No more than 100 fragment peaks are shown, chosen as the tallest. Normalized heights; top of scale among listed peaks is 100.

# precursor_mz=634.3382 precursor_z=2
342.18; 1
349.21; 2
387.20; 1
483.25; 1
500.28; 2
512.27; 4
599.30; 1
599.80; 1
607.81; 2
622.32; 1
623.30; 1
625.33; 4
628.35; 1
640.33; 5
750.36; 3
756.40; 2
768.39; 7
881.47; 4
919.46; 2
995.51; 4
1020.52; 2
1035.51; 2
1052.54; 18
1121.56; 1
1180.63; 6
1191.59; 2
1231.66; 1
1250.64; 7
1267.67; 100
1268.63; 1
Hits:
  SKGNLQQYTTK, 98%
Chemical formula: C54H90N16O19
Theoretical neutral mass: 1266.6568 Da
Bonds covered: 10 of 10
Measured neutral mass: 1266.662 Da
Order not shown by the fragments: none
Fragment ions: parent at 1267.67, y9 at 1052.54, y6 at 768.39, y10 at 1180.63, y5 at 640.33, parent-H2O++ at 625.33, y4 at 512.27, y7 at 881.47, y8 at 995.51, y3 at 349.21, b7 at 756.40, y9-NH3 at 1035.51, b5 at 500.28, b8 at 919.46, b9 at 1020.52, b6 at 628.35, b10 at 1121.56, y5-H2O at 622.32, y5-NH3 at 623.30, b5-NH3 at 483.25, b4 at 387.20

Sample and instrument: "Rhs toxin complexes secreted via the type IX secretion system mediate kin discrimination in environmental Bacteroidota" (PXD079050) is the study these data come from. The sample was obtained from Chryseobacterium nematophagum. The digest was prepared with trypsin. Note that the instrument was timsTOF HT.